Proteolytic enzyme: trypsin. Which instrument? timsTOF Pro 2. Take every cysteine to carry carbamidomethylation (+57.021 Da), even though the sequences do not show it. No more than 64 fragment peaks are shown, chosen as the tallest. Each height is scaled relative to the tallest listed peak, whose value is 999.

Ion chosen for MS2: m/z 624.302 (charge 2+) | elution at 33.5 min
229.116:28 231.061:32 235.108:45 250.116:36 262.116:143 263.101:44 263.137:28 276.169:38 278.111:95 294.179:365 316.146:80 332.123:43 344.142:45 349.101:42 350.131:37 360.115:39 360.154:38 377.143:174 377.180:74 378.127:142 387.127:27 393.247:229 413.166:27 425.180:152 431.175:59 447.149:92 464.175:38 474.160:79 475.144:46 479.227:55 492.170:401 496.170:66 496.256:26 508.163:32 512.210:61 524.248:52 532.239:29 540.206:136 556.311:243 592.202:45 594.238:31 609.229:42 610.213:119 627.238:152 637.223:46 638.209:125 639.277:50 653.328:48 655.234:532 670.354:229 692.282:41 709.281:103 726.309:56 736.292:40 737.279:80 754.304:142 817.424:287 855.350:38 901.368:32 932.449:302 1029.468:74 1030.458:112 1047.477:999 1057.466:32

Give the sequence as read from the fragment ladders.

The precursor ion (m/z 624.302, charge 2+) has a neutral mass of 1246.589 Da.

y series, read from the C-terminus, beginning at water plus a proton (19.018):
y2 294.179: +275.161 = a gap that fits F + K (order open)
y3 393.247: +99.068 = V
y4 556.311: +163.064 = Y
y5 670.354: +114.043 = N
y6 817.424: +147.070 = F
y7 932.449: +115.025 = D
y8 1047.477: +115.028 = D
The whole peptide (MH+) lies 200.12 above the last y ion, matching a gap that fits L/I + S, or T + V (order open)

b ladder, read from the N-terminal end, beginning with a proton (1.007):
b ion 316.146: +315.139 = a gap that fits E + W (order open)
b ion 431.175: +115.029 = D
b ion 692.282: +261.107 = a gap that fits F + N (order open)
b ion 855.350: +163.068 = Y
The whole peptide (MH+ - H2O) lies 374.24 above the last b ion, matching a stretch of undetermined residues

Result: [gap 200.12]DDFNYV[gap 275.161], incomplete where a mass is shown.

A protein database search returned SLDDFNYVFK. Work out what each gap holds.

200.12 Da is SL, whose residues add up to 200.116.
275.161 Da is FK, whose residues add up to 275.163.
Calculated mass 1246.587 Da; observed 1246.589 Da.

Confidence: near certain, 99%
Explained peaks:
229.116: int(LD)
231.061: int(DD)
235.108: int(DF-CO)
250.116: int(NY-CO)
262.116: int(FN)
263.101: int(DF)
263.137: int(YV)
276.169: y2-H2O
278.111: int(NY)
294.179: y2
316.146: b3
344.142: int(LDD)
377.143: int(DFN)
377.180: int(NYV)
378.127: int(DDF)
393.247: y3
413.166: b4-H2O
425.180: int(FNY)
431.175: b4
492.170: int(DDFN)
524.248: y8^2
540.206: int(DFNY)
556.311: y4
653.328: y5-NH3
670.354: y5
692.282: b6
817.424: y6
855.350: b7
932.449: y7
1029.468: y8-H2O
1030.458: y8-NH3
1047.477: y8